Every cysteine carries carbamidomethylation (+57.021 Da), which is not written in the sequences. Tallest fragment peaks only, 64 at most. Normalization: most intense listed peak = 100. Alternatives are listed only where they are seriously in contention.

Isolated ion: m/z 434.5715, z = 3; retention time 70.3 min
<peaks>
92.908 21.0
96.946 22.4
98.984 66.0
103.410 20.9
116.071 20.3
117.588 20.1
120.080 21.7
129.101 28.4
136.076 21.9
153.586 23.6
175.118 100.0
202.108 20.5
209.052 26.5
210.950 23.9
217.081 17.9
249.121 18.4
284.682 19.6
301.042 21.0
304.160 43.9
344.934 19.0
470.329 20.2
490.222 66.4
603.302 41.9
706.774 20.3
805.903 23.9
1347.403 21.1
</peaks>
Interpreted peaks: [(175.118, "y1 +R"), (304.160, "y2 +E"), (490.222, "y4 +GE"), (603.302, "y5 +L")]
Peptide: STLVNALLGEER
Chance of being right: 90%
PTMs: none; Molecular formula: C55H96N16O20; Calculated monoisotopic mass: 1300.6987 Da; Mass error: -4.6 ppm; Share of listed intensity explained: 33%; Bond coverage: 4 of 11; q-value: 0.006

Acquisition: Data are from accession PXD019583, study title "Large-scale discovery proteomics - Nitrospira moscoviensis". Origin (species): Nitrospira moscoviensis. The sample: run type: fraction series; strain: M-1; genome: NZ_CP011801.1; material: cells; medium: NOB mineral salts medium with nitrite; setting: membrane bioreactor, steady state; extract: soluble protein fraction, high pH reversed-phase fractionated; fraction: high pH fraction 5. Digested with trypsin. The spectra were recorded on Q Exactive.